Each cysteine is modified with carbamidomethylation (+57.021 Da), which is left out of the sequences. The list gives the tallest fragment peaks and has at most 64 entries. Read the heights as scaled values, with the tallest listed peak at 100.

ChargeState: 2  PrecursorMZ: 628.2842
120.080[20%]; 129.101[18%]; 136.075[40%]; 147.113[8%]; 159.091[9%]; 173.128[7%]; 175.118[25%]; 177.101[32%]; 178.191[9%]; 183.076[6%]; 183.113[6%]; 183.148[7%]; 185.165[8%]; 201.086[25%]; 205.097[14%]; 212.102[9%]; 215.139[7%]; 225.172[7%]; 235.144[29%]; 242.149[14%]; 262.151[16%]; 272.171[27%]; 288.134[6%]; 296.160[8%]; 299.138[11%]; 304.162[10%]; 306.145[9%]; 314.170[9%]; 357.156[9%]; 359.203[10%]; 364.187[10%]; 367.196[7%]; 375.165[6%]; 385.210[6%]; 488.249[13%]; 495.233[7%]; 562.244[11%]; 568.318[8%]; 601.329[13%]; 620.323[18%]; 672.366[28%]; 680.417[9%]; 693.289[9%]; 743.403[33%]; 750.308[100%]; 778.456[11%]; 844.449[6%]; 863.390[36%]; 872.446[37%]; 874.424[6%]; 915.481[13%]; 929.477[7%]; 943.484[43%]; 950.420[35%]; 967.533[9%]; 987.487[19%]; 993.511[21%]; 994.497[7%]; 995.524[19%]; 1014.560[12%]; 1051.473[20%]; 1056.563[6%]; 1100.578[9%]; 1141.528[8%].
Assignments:
175.118: y1
304.162: y2
562.244: y4
693.289: y5
750.308: y6
863.390: y7
950.420: y8
1051.473: y9
205.097: b2
306.145: b3
288.134: b3-H2O
375.165: b4-H2O
488.249: b5-H2O
177.101: a2
120.080: imm(F)
Top candidate: GFTSLGMEEER (prob. 0.99)
Modifications: none
Elemental formula: C52H82N14O20S
Error: -1.0 ppm
Organism: Homo sapiens
Stretches of unproven order: G1-F2

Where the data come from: The sample was taken from Homo sapiens. Sample details: material: retinal pigment epithelium, organelle-enriched fraction; clinical group: no AMD (Minnesota Grading System stage 1). Proteolytic enzyme: trypsin. Instrument of acquisition: Orbitrap Fusion Lumos.